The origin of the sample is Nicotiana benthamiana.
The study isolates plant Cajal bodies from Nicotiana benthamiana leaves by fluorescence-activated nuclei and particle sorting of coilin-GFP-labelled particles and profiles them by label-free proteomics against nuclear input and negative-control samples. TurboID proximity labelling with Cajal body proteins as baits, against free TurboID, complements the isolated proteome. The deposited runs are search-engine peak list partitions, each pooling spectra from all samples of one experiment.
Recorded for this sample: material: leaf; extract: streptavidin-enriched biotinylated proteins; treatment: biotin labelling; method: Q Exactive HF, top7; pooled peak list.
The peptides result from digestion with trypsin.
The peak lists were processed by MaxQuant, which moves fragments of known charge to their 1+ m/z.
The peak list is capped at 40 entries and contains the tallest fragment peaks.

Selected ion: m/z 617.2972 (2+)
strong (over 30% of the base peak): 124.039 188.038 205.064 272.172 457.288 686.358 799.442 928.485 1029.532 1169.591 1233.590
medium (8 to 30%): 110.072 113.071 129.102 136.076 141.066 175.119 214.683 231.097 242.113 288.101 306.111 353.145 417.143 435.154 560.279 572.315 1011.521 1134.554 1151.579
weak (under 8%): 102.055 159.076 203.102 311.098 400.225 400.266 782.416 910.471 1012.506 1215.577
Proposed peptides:
* GM(+15.99)TELNDGKPR: almost certain, 99%
Elemental formula: C49H84N16O19S; Theoretical neutral mass: 1232.5819 Da; Precursor mass error: -1.7 ppm; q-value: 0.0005; Neutral mass: 1232.580 Da
Ions assigned: 175.119 (y1), 272.172 (y2), 400.266 (y3), 457.288 (y4), 572.315 (y5), 686.358 (y6), 799.442 (y7), 400.225 (y7 2+), 928.485 (y8), 1029.532 (y9), 205.064 (b2), 306.111 (b3), 435.154 (b4), 782.416 (y7-NH3), 910.471 (y8-H2O), 1011.521 (y9-H2O), 1012.506 (y9-NH3), 141.066 (b2-CH4SO), 242.113 (b3-CH4SO), 288.101 (b3-H2O), 417.143 (b4-H2O), 1233.590 (prec), 203.102 (int. TE-CO), 231.097 (int. TE), 102.055 (immonium E)